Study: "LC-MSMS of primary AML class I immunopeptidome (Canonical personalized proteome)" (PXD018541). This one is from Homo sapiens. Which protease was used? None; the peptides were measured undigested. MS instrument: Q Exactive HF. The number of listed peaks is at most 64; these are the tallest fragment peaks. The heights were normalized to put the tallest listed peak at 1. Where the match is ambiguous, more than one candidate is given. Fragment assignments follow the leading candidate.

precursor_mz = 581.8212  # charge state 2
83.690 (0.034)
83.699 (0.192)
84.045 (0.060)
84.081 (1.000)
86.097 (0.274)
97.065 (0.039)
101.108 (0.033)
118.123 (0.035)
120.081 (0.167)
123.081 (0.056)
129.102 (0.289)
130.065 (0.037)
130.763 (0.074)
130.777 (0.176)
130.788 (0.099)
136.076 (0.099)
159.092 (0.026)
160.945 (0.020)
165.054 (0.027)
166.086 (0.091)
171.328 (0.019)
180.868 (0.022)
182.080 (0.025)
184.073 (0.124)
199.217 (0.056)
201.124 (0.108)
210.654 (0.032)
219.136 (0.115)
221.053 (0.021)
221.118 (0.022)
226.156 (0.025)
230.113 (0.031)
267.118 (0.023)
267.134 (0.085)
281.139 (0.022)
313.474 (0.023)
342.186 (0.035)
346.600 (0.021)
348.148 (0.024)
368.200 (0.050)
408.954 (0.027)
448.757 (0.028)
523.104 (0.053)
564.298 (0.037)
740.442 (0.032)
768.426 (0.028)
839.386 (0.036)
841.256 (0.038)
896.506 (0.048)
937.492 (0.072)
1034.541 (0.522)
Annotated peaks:
166.086 → y1
267.134 → y2
937.492 → y7
1034.541 → y8
226.156 → b2
896.506 → b7
448.757 → b7²⁺
101.108 → a1
84.045 → immonium Q-NH3
84.081 → immonium K-NH3
86.097 → immonium L/I
120.081 → immonium F
159.092 → immonium W
Suggested sequence: KPSRWLQTF (confidence 98%)
Formula: C55H83N15O13
Monoisotopic mass: 1161.6295 Da
Explained intensity: 53%
Bond coverage: 4 of 8
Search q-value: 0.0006
Protein match: PWWP domain-containing DNA repair factor 3A (PWWP3A, Q2TAK8)
Taxon: Homo sapiens